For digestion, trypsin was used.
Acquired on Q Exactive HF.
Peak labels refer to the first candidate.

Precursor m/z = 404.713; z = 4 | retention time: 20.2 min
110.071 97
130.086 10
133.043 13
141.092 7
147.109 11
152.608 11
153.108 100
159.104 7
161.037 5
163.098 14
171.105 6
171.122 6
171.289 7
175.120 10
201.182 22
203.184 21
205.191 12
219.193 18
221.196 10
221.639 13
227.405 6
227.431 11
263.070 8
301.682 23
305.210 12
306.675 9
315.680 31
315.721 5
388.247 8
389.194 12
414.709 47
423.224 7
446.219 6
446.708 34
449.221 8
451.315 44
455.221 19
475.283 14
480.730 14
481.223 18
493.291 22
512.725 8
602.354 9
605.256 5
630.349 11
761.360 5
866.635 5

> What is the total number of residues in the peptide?
It contains 8 residues.

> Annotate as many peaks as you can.
110.07: imm(H), 133.04: imm(C(cam)), 305.21: whole tag, 306.68: b3-H2O 2+, 315.68: b3 2+, 389.19: b4 2+, 446.71: b5 2+, 451.32: y1, 475.28: b2-H2O, 493.29: b2, 602.35: a3, 630.35: b3

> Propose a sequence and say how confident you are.
[+304.2054]-TSHM[+15.9949]DC[+57.0215]IK[+304.2054] (confidence 0.98)